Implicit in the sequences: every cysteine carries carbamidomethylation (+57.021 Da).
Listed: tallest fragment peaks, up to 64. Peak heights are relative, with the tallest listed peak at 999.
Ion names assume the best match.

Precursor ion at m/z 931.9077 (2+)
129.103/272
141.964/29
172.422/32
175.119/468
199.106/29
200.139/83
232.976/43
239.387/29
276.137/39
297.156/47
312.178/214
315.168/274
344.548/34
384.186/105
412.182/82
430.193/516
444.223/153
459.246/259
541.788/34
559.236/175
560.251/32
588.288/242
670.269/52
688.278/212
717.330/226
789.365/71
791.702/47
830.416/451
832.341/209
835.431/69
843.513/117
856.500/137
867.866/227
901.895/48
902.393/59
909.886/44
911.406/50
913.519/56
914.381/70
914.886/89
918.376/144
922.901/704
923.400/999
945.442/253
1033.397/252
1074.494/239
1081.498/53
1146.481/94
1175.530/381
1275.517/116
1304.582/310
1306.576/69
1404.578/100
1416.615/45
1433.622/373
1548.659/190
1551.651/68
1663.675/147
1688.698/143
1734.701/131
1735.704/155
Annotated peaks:
175.12,y1
200.14,b2
297.16,b3-H2O
312.18,y2
315.17,b3
412.18,b4-H2O
430.19,b4
459.25,y3
559.24,b5
588.29,y4
670.27,b6-H2O
688.28,b6
717.33,y5
830.42,y6
832.34,y13 2+
867.87,y14 2+
918.38,b8
922.90,p-H2O 2+
923.40,p-NH3 2+
945.44,y7
1033.40,b9
1074.49,y8
1146.48,b10
1175.53,y9
1275.52,b11
1304.58,y10
1404.58,b12
1433.62,y11
1548.66,y12
1551.65,b13
1663.68,y13
1688.70,b14
1734.70,y14
1735.70,y14 M+1
Call: KADDEETEDIEEFHR
Estimated probability: 0.50
Not ruled out: KADDEETEDLEEFHR (0.50)
Leucine and isoleucine cannot be told apart here.
Precursor neutral mass: 1861.801 Da

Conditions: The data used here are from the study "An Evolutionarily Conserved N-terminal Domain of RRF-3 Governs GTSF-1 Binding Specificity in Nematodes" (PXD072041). The study covers Caenorhabditis briggsae and Pristionchus pacificus. Sample details: material: whole animals (gravid adults); genotype: wild type; treatment: IgG control (rabbit IgG); time: adult; extract: immunoprecipitation. Digestion: trypsin. Mass spectrometer Q Exactive Plus, fragmentation HCD.